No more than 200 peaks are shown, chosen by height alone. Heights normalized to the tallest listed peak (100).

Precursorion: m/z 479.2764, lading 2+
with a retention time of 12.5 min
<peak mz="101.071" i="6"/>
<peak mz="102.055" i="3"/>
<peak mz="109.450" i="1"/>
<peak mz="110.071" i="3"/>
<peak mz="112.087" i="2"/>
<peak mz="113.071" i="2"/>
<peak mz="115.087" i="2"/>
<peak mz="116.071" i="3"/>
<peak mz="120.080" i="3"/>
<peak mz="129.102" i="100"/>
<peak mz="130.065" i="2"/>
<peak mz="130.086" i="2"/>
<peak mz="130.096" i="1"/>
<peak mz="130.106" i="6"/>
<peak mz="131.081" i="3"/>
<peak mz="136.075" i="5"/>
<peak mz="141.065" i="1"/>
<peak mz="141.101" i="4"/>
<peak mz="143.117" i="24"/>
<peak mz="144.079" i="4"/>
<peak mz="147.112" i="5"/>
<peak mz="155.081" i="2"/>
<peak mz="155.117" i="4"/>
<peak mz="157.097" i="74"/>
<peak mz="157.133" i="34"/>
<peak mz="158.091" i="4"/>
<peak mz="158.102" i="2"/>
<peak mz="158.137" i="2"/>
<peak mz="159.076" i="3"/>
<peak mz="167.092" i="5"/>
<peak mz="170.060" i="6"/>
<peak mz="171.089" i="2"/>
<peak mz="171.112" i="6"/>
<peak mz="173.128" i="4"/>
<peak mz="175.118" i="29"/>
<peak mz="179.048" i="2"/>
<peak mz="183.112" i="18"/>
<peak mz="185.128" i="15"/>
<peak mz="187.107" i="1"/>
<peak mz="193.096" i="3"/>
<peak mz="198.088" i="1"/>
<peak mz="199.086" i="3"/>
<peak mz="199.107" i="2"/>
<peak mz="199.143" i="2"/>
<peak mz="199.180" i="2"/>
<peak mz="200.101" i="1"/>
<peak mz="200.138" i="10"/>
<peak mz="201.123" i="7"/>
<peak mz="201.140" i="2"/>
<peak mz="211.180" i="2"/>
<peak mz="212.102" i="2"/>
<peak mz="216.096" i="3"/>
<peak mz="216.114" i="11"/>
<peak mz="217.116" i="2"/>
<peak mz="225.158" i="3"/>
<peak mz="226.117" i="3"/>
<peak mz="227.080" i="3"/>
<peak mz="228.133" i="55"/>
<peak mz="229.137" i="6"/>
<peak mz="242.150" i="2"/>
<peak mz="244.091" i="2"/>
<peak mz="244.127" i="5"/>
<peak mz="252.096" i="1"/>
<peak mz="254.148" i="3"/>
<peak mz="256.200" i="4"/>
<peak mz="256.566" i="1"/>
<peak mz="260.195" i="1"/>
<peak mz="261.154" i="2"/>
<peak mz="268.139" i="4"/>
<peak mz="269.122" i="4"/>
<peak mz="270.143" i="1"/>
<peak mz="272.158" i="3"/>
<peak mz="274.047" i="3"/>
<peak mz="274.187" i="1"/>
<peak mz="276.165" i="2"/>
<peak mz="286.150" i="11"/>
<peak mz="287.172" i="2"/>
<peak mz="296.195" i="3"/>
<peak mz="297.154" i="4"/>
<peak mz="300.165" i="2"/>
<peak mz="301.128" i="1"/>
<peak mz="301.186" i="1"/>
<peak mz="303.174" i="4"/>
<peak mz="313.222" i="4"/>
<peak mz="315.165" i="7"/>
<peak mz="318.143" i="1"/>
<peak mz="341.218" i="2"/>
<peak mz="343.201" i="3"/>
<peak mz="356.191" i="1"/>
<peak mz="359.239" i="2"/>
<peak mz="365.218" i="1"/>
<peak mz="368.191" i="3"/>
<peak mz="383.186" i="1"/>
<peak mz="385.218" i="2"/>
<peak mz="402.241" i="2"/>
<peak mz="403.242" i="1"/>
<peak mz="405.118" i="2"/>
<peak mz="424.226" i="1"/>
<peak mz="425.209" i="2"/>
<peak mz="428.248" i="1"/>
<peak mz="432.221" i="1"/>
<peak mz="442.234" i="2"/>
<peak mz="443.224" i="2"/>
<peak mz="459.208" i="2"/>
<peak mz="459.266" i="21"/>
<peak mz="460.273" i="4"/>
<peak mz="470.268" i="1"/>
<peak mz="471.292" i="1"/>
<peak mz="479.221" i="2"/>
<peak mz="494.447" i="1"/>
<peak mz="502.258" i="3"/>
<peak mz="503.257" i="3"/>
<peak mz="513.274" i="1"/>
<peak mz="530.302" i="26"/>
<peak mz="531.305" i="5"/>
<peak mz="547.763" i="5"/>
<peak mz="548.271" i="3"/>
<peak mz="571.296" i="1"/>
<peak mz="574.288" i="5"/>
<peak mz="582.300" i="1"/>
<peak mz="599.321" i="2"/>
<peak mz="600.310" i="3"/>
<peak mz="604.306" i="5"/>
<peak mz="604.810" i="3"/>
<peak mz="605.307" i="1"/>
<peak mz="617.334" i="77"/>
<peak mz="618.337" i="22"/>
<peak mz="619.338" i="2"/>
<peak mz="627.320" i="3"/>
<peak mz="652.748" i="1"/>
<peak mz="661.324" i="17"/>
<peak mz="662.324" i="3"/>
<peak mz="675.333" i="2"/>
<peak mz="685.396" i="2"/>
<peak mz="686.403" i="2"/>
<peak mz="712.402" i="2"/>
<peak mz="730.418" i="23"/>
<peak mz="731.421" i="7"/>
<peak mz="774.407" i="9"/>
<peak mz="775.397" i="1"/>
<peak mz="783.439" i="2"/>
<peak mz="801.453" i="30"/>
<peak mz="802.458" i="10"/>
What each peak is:
ion	m/z
y1	175.118
y2	303.174
y3	402.241
y4	459.266
y5	530.302
y6	617.334
y7	730.418
y8	801.453
b2	157.097
b3	228.133
b4	341.218
b5	428.248
b9	783.439
y1-NH3	158.091
y2-NH3	286.150
y3-NH3	385.218
y4-NH3	442.234
y5-NH3	513.274
y6-H2O	599.321
y6-NH3	600.310
y6-H2O(2+)	300.165
y7-H2O	712.402
a2	129.102
a3	200.138
a4	313.222
precursor-H2O(2+)	470.268
internal-SA-CO	131.081
internal-SA-H2O	141.065
internal-VA-CO	143.117
internal-AL-CO	157.133
internal-SA	159.076
internal-VA	171.112
internal-LS-CO	173.128
internal-LS-H2O	183.112
internal-AL	185.128
internal-SAG-H2O	198.088
internal-LS	201.123
internal-SAG	216.096
internal-ALS-H2O	254.148
internal-ALS	272.158
internal-SAGV	315.165
internal-AGVQ	356.191
immonium Q	101.071
immonium R-NH3	112.087
b2+i	158.102
internal-AL-CO+i	158.137
a3+i	201.140
b3+i	229.137
y3+i	403.242
y4+i	460.273
y5+i	531.305
y6+i	618.337
y6+2i	619.338
y7+i	731.421
y8+i	802.458
Ranking:
  GVALSAGVQR: secure
Calculated mass: 956.5403 Da | Precursor error: -2.2 ppm | Explained intensity: 74% | Neutral mass: 956.538 Da

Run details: Protease used: trypsin. For these measurements the instrument was Q Exactive HF and fragmentation was done by HCD.